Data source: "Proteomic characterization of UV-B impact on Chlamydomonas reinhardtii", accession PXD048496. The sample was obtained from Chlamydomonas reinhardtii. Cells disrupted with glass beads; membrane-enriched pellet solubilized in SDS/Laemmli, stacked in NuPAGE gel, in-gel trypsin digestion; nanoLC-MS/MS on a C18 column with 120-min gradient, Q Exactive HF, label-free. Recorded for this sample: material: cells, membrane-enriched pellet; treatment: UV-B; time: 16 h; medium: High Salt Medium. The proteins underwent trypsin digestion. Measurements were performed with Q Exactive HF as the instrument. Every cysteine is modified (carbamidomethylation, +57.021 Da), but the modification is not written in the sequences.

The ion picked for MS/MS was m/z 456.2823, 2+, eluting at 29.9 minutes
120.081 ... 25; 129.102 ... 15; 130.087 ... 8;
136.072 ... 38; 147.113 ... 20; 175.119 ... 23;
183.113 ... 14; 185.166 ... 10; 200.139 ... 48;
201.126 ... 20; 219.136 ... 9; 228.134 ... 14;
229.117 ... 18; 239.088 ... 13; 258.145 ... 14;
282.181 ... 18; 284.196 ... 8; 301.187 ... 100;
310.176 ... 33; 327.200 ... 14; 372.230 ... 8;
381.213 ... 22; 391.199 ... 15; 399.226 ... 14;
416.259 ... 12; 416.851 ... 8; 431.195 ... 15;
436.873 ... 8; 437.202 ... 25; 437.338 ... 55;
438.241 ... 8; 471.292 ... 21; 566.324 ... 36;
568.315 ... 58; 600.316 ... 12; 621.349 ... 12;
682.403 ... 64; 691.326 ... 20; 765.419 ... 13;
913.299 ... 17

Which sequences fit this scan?
LDLVAVPGK (good)

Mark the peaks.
{"y3": 301.19, "y5": 471.29, "a2": 201.13, "y1": 147.11, "b2": 229.12, "y1-H2O": 129.10, "DLVA internal": 399.23, "y1-NH3": 130.09, "LVA internal": 284.20}